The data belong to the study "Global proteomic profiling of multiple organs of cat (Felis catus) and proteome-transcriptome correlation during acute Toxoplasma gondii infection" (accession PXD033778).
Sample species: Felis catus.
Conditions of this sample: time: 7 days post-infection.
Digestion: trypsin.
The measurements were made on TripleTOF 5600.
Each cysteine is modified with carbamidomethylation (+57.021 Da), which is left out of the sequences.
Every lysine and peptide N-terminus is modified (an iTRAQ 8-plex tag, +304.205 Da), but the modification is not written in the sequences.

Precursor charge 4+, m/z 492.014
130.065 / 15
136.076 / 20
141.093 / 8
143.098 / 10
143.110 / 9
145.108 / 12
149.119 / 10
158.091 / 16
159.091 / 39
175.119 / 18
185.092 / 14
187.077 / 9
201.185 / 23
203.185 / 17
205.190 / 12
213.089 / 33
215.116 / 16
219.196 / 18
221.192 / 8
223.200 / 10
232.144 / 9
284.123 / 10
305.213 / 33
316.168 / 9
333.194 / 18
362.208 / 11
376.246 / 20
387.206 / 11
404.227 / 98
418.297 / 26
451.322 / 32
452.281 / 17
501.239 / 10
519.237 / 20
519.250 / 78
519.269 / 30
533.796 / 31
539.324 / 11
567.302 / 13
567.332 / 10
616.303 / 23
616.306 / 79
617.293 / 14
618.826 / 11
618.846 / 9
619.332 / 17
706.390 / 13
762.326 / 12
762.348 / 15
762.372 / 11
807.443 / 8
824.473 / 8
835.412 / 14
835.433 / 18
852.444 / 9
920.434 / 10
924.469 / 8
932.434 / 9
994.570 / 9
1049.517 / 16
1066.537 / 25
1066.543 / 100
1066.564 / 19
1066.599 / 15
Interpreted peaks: y1 +R 175.119; y2 +G 232.144; y3 +T 333.194; y4 +A 404.227; y5 +D 519.250; y6 +P 616.306; b1 +F 452.281; b2 +D 567.302; b3^2 +R 362.208; b4 +E 852.444; b6 +VD 1066.543; b8^2 +IG 618.826; y1-17 158.091; y2-17 215.116; y3-17 316.168; y4-17 387.206; y5-18 501.239; b3-17 706.390; b4-17 835.433; b6-17 1049.517; a2 539.324; int. PD-28 185.092; int. PD 213.089; int. PDA 284.123; cleaved tag 305.213; b8^2 M+1 619.332
Best match: FDREVDIGIPDATGR - 99%
PTMs: only the fixed ones
Chemical formula: C78[13C]7H137N24[15N]O28
Matched intensity: 53%
Cleavages seen: 12 of 14
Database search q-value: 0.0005
Protein: Transitional endoplasmic reticulum ATPase (VCP, A0ABI7XMA1)
Protein positions: 363-377
Protein's organism: Felis catus
Residues the ladder does not order: V5-D6, I7-G8